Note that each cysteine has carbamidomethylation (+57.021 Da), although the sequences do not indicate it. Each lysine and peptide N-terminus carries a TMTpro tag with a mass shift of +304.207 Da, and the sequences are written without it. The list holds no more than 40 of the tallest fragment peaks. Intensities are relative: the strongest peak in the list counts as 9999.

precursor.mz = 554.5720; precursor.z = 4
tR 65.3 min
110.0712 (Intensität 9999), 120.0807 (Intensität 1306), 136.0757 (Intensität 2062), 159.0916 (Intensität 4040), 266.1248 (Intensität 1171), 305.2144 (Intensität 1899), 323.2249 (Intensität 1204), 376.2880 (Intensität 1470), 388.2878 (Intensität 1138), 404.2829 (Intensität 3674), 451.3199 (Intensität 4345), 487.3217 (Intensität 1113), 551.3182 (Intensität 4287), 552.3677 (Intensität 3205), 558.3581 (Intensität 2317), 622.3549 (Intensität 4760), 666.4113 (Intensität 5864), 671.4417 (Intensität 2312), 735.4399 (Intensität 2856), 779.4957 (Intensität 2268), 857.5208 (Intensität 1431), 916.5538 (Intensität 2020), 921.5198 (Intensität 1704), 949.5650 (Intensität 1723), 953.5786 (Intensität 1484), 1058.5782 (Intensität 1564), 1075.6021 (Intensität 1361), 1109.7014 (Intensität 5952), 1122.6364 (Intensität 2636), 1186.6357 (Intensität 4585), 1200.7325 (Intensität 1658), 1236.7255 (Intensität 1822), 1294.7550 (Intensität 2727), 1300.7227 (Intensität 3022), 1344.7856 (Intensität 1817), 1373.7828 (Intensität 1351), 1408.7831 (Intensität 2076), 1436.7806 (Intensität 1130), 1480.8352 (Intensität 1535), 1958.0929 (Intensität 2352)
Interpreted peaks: 451.3199 = y1 | 552.3677 = y2 | 666.4113 = y3 | 779.4957 = y4 | 916.5538 = y5 | 1294.7550 = y8 | 1480.8352 = y9 | 404.2829 = b1 | 551.3182 = b2 | 622.3549 = b3 | 735.4399 = b4 | 921.5198 = b5 | 1058.5782 = b6 | 1186.6357 = b7 | 1436.7806 = b9 | 487.3217 = b2-CH4SO | 558.3581 = b3-CH4SO | 671.4417 = b4-CH4SO | 857.5208 = b5-CH4SO | 1122.6364 = b7-CH4SO | 376.2880 = a1 | 1408.7831 = a9 | 266.1248 = internal-HQ | 110.0712 = immonium H | 159.0916 = immonium W | 305.2144 = tag ion
Top candidate: VM(+15.99)ALWHQLHINTK - 99%
Formula: C89[13C]14H165N23[15N]4O24S | Monoisotopic mass: 2214.2593 Da | Mass error: -0.2 ppm | Intensity explained: 73% | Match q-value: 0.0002 | Residues whose order the peaks leave open: none

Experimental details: Origin (species): Rattus norvegicus. Sample conditions: material: hippocampus; time: aged (70 weeks old at start); tmt mix: ethanol gavage and water gavage rats; fraction: 22. Cleaved with trypsin. Data acquired on Q Exactive HF.